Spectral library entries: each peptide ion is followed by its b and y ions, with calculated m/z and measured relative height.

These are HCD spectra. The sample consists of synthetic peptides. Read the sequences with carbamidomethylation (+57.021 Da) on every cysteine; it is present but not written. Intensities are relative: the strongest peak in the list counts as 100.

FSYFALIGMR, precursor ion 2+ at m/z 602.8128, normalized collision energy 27
175.119	10	y1
235.108	30	b2
306.159	4	y2
363.181	37	y3
398.171	17	b3
476.265	37	y4
485.763	11	y8^2+
589.349	60	y5
616.277	3	b5
660.386	100	y6
729.361	3	b6
807.455	87	y7
970.518	64	y8
1057.550	35	y9

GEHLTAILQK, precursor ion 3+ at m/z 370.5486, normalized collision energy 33
147.113	62	y1
194.631	3	y3^2+
275.171	39	y2
324.130	86	b3
388.255	100	y3
437.214	28	b4
501.340	23	y4
538.262	22	b5
572.377	8	y5
609.299	44	b6
722.383	7	b7

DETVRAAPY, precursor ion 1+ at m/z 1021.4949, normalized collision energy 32
245.077	10	b2
279.134	32	y2
346.124	26	b3
350.171	6	y3
445.193	7	b4
577.309	6	y5
601.294	35	b5
672.331	15	b6
676.378	5	y6
743.368	28	b7
777.425	39	y7
906.468	100	y8

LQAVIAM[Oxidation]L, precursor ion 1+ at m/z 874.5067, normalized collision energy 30
132.102	2	y1
242.150	46	b2
279.137	29	y2
313.187	100	b3
350.174	25	y3
412.255	60	b4
463.258	12	y4
525.340	9	b5
562.327	3	y5
596.377	9	b6
743.412	5	b7

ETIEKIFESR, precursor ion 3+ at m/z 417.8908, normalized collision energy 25
175.119	5	y1
231.098	4	b2
262.151	37	y2
269.635	13	y4^2+
390.224	51	y6^2+
391.194	65	y3
454.745	68	y7^2+
511.287	64	y8^2+
538.262	100	y4
561.811	15	y9^2+
651.346	44	y5
779.441	12	y6
908.484	4	y7

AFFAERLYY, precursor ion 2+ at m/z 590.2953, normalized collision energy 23
182.081	33	y1
219.113	47	b2
345.145	23	y2
361.685	1	b6^2+
366.181	17	b3
418.227	4	b7^2+
437.218	5	b4
458.229	2	y3
481.243	41	y7^2+
499.758	8	b8^2+
554.777	7	y8^2+
566.261	2	b5
614.330	6	y4
722.362	6	b6
743.372	25	y5
814.409	56	y6
835.446	40	b7
961.478	100	y7
998.509	38	b8
1108.546	2	y8

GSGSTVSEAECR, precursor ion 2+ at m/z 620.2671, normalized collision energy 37
145.061	10	b2
175.119	7	y1
202.082	2	b3
289.114	3	b4
335.150	21	y2
390.162	2	b5
464.192	6	y3
535.229	25	y4
664.272	16	y5
751.304	100	y6
850.372	34	y7
951.420	20	y8
1038.452	5	y9
1095.474	4	y10

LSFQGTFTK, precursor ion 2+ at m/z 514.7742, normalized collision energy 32
147.113	10	y1
201.123	34	b2
248.160	16	y2
341.182	3	y6^2+
395.229	17	y3
414.716	13	y7^2+
458.232	2	y8^2+
496.277	9	y4
553.298	87	y5
681.357	47	y6
828.425	79	y7
915.457	100	y8

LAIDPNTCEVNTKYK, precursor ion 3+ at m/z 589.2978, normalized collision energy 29
147.113	12	y1
185.128	38	b2
298.213	1	b3
310.176	10	y2
376.719	1	y6^2+
413.239	4	b4
438.271	3	y3
539.319	7	y4
571.779	2	y9^2+
628.801	3	y10^2+
653.362	7	y5
677.327	100	y11^2+
734.840	27	y12^2+
752.430	5	y6
791.383	15	y13^2+
810.390	1	b14^2+
826.901	12	y14^2+
881.473	4	y7
1041.503	7	y8
1142.551	7	y9
1256.594	3	y10
1353.647	3	y11